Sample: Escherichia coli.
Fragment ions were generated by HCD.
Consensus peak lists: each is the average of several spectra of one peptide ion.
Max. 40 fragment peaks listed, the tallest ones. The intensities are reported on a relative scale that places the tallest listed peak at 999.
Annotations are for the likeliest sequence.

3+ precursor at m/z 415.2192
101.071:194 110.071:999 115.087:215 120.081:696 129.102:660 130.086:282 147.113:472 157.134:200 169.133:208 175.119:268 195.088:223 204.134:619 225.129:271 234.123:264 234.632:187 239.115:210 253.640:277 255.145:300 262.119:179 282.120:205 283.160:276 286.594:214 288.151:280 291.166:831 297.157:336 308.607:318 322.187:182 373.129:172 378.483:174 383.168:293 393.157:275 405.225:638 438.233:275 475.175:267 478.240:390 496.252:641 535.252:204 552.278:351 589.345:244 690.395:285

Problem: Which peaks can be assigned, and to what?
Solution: y1 147.113, y2 204.134, y3 291.166, y4 438.233, y5 552.278, b5 496.252, b6++ 297.157, y1-H2O 129.102, y1-NH3 130.086, y5-NH3 535.252, b5-H2O 478.240, b6-H2O++ 288.151, HG internal 195.088, NF-CO internal 234.123, TH internal 239.115, NF internal 262.119, HGS internal 282.120, THGS internal 383.168, immonium H 110.071, immonium F 120.081

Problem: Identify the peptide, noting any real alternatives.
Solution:
  LTHGSPVNFSGK (99%)

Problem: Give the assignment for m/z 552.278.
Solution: Peak at m/z 552.278, assigned y5: the last 5 residues (NFSGK), charge 1+.